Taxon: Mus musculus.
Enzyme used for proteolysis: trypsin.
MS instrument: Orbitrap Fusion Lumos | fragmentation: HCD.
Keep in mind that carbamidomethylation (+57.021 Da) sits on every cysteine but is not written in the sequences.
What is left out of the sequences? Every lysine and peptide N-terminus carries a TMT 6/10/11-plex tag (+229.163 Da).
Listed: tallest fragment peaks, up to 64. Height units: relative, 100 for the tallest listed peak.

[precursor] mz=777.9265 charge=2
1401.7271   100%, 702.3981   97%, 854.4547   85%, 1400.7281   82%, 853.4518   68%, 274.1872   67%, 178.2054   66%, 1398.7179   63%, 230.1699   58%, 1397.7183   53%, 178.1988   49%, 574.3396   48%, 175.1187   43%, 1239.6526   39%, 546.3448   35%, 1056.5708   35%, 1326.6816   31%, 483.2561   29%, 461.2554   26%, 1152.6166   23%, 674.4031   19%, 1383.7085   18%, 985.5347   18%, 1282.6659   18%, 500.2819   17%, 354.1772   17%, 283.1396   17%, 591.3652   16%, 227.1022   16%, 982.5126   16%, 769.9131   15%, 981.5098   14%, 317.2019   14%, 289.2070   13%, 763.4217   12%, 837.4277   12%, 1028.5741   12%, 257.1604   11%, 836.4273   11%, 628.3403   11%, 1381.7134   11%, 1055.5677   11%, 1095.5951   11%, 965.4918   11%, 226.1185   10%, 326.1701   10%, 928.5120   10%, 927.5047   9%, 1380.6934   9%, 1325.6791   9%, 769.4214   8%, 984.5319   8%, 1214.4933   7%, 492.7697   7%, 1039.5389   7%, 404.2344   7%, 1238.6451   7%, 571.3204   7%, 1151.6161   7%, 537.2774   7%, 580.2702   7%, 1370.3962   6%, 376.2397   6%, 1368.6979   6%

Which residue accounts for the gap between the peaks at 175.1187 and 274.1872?
They sit 99.0685 apart, and that matches valine (V) (residue mass 99.0684).

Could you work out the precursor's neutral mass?
M = (m/z − 1.00728) × 2 = 1553.838 Da.

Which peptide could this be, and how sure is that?
SSGLQPQGAPEVR
Estimated confidence: secure

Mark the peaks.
{"y1": 175.12, "y2": 274.19, "y4": 500.28, "y5": 571.32, "y6": 628.34, "y8": 853.45, "y9": 981.51, "y11": 1151.62, "y12": 1238.65, "b1": 317.20, "b2": 404.23, "b3": 461.26, "b4": 574.34, "b5": 702.40, "b7": 927.50, "b8": 984.53, "b9": 1055.57, "b10": 1152.62, "y2-NH3": 257.16, "y4-NH3": 483.26, "y8-NH3": 836.43, "a1": 289.21, "a2": 376.24, "a4": 546.34, "a5": 674.40, "int. GAP": 226.12, "int. PQG": 283.14, "int. PEV": 326.17, "int. QPQ": 354.18, "int. PQGAPE": 580.27, "whole tag": 230.17, "y8-NH3 iso1": 837.43, "b7 iso1": 928.51, "y9 iso1": 982.51}

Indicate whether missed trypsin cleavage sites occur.
Missed sites: 0.

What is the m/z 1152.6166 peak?
The peak at m/z 1152.6166 is the ion b10, which here means the first 10 residues (SSGLQPQGAP), charge 1+.

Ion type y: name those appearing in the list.
y1, y2, y4, y5, y6, y8, y9, y11 and y12.

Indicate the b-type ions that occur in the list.
b1, b2, b3, b4, b5, b7, b8, b9 and b10.